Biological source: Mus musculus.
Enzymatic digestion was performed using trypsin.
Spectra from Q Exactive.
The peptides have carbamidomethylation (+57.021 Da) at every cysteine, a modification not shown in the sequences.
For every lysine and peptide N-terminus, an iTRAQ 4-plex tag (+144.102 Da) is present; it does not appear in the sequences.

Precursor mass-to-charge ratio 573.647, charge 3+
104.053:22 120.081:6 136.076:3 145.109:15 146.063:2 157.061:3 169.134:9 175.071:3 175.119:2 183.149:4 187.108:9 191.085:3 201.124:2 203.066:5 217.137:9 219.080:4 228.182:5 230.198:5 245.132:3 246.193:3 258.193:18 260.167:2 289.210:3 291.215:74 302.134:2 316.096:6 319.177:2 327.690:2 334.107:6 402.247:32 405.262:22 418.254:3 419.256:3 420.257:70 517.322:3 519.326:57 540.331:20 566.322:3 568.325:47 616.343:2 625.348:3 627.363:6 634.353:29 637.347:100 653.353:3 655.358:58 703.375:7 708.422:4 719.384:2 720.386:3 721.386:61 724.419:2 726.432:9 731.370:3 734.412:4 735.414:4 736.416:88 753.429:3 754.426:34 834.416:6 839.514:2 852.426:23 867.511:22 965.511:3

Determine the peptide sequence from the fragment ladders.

Precursor m/z 573.647 at 3+ works out to 1717.919 Da neutral mass.

Stepping through the y ions from the C-terminus, beginning from water plus a proton (19.018):
y1 291.215: +272.197 = K(+144.10)
y2 420.257: +129.042 = E
y3 519.326: +99.069 = V
y4 634.353: +115.027 = D
y5 721.386: +87.033 = S
y6 852.426: +131.040 = M
y7 965.511: +113.085 = L/I
Last y -> MH+ (whole peptide): 753.42 = a gap (residues unknown)

With a proton (1.007) as the starting point, the b ladder from the N-terminus reads:
b1 258.193: +257.186 = L/I with the terminal +144.10
b2 405.262: +147.069 = F
b3 568.325: +163.063 = Y
b4 655.358: +87.033 = S
b5 754.426: +99.068 = V
b6 867.511: +113.085 = L/I

Answer: the peptide is LFYSVLMSDVEK, with calculated mass 1717.920 Da. Caveat: nothing in these steps tells L from I.

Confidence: 0.99
Fragment assignments:
mz,ion
104.053,imm M
120.081,imm F
136.076,imm Y
145.109,tag ion
175.071,int(SD-CO)
187.108,int(SV)
191.085,int(MS-CO)
203.066,int(SD)
217.137,int(LM-CO)
219.080,int(MS)
230.198,a1
245.132,int(LM)
258.193,b1
260.167,y3++
291.215,y1
302.134,int(SDV)
316.096,int(MSD-H2O)
334.107,int(MSD)
402.247,y2-H2O
405.262,b2
420.257,y2
519.326,y3
540.331,a3
568.325,b3
616.343,y4-H2O
627.363,a4
634.353,y4
637.347,b4-H2O
655.358,b4
703.375,y5-H2O
721.386,y5
726.432,a5
731.370,y11++
736.416,b5-H2O
754.426,b5
834.416,y6-H2O
839.514,a6
852.426,y6
867.511,b6
965.511,y7